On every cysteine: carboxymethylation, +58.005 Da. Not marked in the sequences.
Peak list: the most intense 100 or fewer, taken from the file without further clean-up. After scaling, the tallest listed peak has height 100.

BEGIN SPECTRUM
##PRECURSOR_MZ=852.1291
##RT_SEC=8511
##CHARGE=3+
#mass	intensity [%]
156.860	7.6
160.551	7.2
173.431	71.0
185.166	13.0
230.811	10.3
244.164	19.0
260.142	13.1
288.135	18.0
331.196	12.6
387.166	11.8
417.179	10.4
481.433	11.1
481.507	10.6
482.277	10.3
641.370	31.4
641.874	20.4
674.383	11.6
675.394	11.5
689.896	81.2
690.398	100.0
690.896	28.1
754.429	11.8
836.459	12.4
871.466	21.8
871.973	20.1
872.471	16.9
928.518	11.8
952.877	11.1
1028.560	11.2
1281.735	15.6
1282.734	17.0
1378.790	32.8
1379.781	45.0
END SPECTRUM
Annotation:
| m/z | ion |
|---|---|
| 244.164 | y2 |
| 331.196 | y3 |
| 674.383 | y6 |
| 1281.735 | y11 |
| 641.370 | y11++ |
| 1378.790 | y12 |
| 689.896 | y12++ |
| 754.429 | y13++ |
| 871.466 | y15++ |
| 482.277 | b4-H2O |
| 185.166 | a2 |
| 288.135 | internal-TW |
| 387.166 | internal-WEA |
| 417.179 | internal-TWE |
| 641.874 | y11++ isotope |
| 690.398 | y12++ isotope |
| 690.896 | y12++ 2nd isotope |
| 871.973 | y15++ isotope |
| 872.471 | y15++ 2nd isotope |
| 1282.734 | y11 isotope |
Hits:
* IVTWEAIAYEPPPWVKPFVSPK 90%
Formula: C127H184N26O30
Monoisotopic mass: 2553.3672 Da
Error: -0.7 ppm
Share of listed intensity explained: 68%
Bond coverage: 7 of 21
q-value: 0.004
Precursor neutral mass: 2553.365 Da
Peptide ends: one end was not made by the enzyme
Residues whose order the peaks leave open: I1-I7, A8-Y9, P12-K16, P17-V19, P21-K22

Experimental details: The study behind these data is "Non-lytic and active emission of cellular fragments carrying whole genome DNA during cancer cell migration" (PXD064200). Material from Mus musculus was analysed. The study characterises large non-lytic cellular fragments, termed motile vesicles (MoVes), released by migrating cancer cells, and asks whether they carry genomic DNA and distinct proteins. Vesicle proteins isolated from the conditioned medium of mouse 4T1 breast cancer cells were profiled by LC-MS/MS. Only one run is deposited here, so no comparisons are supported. Digest: trypsin. Analysis was carried out on Orbitrap Fusion.